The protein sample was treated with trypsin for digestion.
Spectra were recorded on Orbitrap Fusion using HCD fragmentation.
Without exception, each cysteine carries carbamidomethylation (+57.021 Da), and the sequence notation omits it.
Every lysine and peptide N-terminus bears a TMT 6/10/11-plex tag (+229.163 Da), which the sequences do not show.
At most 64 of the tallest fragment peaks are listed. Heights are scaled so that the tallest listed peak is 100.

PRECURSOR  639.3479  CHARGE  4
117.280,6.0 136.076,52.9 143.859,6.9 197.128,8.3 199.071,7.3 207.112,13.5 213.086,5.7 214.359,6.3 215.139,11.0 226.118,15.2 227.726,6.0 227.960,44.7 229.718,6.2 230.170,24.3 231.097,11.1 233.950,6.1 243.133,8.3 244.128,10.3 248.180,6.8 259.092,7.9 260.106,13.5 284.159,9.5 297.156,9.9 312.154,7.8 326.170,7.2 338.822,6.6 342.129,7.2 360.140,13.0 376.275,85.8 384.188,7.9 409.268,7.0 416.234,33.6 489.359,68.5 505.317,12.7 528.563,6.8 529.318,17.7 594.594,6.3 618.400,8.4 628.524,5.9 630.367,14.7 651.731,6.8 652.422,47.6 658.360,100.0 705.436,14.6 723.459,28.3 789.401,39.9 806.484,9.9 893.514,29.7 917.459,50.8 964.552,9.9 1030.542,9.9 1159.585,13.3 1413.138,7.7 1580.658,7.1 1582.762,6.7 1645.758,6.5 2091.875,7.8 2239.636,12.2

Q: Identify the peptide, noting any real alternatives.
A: ADLEMQIESLTEELAYLK
Chance of being right: 99%
Close rivals: none found

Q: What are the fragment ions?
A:
658.36: b4
376.28: y1
489.36: y2
136.08: imm Y
917.46: b6
652.42: y3
789.40: b5
416.23: b2
723.46: y4
230.17: cleaved tag
529.32: b3
630.37: a4
260.11: internal MQ
1159.59: b8
360.14: internal TEE
231.10: internal TE
215.14: internal LT
1030.54: b7
197.13: internal LT-H2O
243.13: internal LE
259.09: internal EE
342.13: internal TEE-H2O
213.09: internal TE-H2O